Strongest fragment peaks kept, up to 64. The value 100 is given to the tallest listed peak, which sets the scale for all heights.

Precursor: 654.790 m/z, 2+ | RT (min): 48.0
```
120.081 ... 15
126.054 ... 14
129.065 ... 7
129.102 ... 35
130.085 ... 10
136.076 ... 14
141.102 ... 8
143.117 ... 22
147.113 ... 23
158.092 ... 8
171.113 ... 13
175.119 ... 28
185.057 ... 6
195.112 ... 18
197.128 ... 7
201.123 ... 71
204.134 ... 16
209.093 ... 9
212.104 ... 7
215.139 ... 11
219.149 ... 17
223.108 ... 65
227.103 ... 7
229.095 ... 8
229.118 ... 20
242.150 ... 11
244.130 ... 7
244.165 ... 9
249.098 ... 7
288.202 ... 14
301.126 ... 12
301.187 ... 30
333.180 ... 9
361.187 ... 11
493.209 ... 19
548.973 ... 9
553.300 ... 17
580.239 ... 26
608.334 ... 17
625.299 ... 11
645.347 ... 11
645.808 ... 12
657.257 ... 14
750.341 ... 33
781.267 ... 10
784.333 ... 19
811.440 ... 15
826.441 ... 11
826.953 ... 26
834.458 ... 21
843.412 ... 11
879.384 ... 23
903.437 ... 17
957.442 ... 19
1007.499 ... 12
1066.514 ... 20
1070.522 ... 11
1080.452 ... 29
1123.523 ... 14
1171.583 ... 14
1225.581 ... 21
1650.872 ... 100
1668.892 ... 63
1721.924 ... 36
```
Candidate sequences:
1) DLSNEGLSC(cam)EGK (confident, 99%)
Modifications: carbamidomethylation on C9 | Molecular formula: C51H85N15O23S | Explained intensity: 25% | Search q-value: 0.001 | Source protein: Uncharacterized protein (g.36718, A0A1B6GTQ0) | Precursor neutral mass: 1307.565 Da | Order not shown by the fragments: D1-L2, S3-N4, G6-L7
Interpreted peaks: y1 = 147.113, y2 = 204.134, y3 = 333.180, y4 = 493.209, y5 = 580.239, y7 = 750.341, y8 = 879.384, y10 = 1080.452, b2 = 229.118, y1-H2O = 129.102, y1-NH3 = 130.085, a2 = 201.123

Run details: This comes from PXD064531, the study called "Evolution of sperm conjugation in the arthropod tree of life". Conditions of this sample: organism: Cuerna striata; material: spermatostyles (pooled from several males); extract: SDS-PAGE gel slice, in-gel tryptic digest; fraction: gel slice 2. The proteins had been digested by trypsin. Acquired on Orbitrap Fusion Lumos.